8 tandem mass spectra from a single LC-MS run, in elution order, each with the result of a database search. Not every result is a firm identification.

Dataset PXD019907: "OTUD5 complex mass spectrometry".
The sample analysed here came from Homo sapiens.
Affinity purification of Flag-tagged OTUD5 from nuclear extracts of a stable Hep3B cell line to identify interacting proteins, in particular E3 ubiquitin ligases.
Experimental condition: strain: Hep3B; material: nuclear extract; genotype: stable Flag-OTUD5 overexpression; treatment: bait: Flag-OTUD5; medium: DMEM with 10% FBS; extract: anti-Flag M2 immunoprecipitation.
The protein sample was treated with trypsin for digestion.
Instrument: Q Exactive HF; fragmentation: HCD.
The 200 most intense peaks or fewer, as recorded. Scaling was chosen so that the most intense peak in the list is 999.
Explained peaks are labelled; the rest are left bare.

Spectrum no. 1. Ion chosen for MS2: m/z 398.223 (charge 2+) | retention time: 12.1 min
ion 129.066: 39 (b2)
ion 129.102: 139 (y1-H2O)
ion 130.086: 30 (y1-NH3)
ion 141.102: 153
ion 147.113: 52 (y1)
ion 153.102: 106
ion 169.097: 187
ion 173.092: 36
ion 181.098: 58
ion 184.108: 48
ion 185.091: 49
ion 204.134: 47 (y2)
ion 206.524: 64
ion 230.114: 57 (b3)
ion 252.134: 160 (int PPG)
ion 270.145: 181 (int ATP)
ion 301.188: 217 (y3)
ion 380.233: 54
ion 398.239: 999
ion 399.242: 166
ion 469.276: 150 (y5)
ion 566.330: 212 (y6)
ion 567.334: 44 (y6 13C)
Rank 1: GATPAPPGK
Match confidence: 99%
Mods: none | Formula: C35H58N10O11 | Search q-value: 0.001 | Residues whose order the peaks leave open: G1-A2, A5-P6

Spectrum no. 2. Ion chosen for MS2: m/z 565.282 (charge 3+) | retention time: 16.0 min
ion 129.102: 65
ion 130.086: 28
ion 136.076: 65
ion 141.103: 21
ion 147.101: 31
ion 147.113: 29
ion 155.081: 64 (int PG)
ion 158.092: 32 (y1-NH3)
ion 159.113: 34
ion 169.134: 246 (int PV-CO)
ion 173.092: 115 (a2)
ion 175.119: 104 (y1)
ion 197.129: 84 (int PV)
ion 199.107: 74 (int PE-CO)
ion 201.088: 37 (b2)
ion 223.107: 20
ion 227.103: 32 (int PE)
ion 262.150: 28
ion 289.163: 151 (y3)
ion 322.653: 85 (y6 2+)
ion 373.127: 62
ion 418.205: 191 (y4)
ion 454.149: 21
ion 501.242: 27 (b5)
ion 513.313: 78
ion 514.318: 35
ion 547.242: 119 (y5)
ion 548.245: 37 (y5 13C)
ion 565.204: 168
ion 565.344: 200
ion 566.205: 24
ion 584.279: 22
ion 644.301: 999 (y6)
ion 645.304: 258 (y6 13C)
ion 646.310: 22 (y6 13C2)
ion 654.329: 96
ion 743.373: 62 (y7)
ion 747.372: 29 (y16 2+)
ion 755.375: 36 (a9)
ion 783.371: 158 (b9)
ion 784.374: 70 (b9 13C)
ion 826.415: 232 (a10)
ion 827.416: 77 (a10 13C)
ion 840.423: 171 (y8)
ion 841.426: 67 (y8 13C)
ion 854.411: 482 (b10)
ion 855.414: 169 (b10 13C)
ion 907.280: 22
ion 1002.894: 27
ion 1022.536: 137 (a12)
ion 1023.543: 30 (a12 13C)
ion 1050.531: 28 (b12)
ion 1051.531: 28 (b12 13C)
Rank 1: AEGSRPGGAAPVPEEGGR
Match confidence: 99%
Mods: none | Formula: C69H112N24O26 | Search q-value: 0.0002 | Residues whose order the peaks leave open: A1-E2, G3-R5, P6-A9

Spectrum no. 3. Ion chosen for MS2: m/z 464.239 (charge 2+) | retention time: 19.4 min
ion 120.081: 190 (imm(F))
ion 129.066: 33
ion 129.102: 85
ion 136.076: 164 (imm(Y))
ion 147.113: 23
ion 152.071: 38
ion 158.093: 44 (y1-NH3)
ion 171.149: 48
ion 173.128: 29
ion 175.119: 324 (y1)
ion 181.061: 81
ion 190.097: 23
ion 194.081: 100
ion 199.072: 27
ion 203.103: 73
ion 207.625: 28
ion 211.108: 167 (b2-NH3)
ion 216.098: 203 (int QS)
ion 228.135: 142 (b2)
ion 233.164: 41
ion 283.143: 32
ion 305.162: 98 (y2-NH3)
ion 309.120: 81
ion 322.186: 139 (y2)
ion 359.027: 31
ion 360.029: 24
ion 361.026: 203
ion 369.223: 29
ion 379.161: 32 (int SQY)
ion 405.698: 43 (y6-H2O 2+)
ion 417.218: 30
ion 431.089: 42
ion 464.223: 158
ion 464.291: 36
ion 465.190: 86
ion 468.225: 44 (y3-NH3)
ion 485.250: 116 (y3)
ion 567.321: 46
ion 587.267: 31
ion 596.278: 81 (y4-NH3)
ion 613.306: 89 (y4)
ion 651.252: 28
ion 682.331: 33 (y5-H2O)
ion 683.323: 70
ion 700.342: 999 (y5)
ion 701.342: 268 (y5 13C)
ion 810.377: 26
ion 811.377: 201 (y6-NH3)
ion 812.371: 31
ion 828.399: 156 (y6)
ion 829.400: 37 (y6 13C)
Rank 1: VQSQYFR
Match confidence: 99%
Mods: none | Formula: C42H62N12O12 | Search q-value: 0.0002 | Residues whose order the peaks leave open: none

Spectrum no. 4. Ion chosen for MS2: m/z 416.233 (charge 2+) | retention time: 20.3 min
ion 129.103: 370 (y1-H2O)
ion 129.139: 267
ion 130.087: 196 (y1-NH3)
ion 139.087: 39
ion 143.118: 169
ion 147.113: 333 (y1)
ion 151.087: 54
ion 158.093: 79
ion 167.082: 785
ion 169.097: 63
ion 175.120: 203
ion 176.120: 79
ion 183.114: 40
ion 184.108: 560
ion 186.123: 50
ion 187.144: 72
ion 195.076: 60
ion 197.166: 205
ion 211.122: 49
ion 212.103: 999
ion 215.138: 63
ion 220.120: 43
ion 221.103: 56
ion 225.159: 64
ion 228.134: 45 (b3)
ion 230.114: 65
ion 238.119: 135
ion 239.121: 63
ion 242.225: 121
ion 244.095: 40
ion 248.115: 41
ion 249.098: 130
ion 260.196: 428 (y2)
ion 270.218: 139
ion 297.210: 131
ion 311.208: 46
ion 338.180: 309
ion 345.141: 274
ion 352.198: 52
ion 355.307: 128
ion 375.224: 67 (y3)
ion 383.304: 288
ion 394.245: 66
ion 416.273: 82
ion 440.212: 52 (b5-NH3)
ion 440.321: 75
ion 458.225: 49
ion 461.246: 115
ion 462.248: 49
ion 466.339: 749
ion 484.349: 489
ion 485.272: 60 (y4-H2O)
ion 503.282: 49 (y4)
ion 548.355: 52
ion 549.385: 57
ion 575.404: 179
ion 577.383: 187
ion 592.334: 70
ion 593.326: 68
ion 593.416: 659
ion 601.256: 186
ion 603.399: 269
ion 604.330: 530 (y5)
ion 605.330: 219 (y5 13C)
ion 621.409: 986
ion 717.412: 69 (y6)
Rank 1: GGLTQDLK
Match confidence: 90%
Mods: none | Formula: C35H62N10O13 | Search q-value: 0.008 | Residues whose order the peaks leave open: none

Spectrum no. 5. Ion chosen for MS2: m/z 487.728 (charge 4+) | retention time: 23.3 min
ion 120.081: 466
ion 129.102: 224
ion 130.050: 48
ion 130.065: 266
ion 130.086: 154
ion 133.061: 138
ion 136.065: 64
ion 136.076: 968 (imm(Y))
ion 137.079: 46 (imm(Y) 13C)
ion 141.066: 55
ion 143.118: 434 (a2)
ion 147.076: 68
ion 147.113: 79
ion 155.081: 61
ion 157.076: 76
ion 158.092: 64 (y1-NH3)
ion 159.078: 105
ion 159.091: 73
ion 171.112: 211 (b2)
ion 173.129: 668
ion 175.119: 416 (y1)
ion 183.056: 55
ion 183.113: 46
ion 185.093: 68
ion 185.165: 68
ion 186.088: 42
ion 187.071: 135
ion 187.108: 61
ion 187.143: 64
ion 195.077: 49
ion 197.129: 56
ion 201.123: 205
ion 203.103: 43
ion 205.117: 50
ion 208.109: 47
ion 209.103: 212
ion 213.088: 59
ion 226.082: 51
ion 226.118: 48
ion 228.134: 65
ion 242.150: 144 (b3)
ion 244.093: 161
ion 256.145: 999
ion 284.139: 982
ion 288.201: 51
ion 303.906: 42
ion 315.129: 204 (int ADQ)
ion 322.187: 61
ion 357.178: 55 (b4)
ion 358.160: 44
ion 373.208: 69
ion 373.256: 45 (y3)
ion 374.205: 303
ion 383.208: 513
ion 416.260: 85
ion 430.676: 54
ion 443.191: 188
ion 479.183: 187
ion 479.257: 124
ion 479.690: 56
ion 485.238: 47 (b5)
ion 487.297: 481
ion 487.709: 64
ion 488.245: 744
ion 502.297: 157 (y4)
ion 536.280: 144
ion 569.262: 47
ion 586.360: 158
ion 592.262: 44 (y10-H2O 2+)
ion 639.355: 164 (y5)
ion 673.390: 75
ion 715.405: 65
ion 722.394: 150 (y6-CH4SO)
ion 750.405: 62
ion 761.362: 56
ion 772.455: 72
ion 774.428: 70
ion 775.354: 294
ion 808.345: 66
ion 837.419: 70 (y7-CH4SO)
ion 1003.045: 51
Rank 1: AVADQVYGDQDM[+15.9949]HEVVR
Match confidence: 99%
Mods: oxidation on M12 | Formula: C81H126N24O30S | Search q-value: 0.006 | Residues whose order the peaks leave open: A1-V2, V6-M12

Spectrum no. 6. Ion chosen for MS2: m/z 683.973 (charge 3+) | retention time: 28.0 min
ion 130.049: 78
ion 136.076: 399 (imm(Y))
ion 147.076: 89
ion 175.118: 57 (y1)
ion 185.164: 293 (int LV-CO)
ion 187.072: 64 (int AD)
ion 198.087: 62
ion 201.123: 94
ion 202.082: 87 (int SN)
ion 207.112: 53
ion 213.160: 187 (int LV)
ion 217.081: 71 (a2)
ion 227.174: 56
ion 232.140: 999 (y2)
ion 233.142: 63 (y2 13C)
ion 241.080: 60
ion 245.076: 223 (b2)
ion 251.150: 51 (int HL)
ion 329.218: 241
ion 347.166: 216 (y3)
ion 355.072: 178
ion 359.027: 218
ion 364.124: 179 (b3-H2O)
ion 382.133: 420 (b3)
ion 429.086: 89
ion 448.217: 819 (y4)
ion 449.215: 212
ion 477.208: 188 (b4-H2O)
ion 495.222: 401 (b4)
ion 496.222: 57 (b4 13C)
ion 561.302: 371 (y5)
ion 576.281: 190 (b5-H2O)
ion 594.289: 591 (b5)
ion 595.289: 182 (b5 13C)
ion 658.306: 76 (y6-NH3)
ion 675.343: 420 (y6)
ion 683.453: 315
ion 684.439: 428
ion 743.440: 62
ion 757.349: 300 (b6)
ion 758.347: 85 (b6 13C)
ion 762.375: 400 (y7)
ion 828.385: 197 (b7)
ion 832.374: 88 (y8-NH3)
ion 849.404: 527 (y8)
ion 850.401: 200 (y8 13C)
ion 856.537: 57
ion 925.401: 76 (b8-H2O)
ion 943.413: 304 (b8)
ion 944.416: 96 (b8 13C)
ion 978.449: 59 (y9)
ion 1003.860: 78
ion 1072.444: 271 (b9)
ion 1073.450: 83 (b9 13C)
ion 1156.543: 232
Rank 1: EDHLVYADEESSNITDGR
Match confidence: 99%
Mods: none | Formula: C84H128N24O36 | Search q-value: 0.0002 | Residues whose order the peaks leave open: E1-D2

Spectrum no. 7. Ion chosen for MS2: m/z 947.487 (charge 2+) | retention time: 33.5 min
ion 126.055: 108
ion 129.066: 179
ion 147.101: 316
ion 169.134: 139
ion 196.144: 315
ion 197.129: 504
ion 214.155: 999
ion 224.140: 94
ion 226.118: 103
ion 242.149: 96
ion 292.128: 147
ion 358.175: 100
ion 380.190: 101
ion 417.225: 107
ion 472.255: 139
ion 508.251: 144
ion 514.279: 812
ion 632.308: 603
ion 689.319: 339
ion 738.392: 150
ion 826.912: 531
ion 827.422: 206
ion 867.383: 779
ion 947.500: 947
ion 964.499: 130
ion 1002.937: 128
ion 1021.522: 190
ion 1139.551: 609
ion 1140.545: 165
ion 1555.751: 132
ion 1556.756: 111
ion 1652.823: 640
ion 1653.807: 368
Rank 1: none found

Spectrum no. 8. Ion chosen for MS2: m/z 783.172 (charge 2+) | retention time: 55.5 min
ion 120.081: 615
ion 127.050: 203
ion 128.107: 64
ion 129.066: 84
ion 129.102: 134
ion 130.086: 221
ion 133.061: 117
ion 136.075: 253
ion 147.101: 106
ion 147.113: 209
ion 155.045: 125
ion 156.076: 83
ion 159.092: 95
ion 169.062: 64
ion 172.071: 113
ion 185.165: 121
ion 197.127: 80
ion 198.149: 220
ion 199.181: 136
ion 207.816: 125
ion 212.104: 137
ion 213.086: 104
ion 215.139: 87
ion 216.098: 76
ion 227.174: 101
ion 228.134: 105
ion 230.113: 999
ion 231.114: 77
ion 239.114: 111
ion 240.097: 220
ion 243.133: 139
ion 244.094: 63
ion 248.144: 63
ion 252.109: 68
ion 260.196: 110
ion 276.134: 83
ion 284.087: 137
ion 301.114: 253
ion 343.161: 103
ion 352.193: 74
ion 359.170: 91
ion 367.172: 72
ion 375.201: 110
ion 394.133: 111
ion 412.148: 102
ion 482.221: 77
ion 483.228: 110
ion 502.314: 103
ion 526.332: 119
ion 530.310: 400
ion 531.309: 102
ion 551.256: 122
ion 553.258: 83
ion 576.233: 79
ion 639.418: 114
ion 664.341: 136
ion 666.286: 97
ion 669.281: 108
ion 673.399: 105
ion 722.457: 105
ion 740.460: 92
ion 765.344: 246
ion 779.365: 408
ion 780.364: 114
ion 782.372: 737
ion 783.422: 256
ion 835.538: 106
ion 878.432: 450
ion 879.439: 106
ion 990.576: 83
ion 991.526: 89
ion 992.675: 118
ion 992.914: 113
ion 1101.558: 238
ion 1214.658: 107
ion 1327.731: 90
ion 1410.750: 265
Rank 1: not identified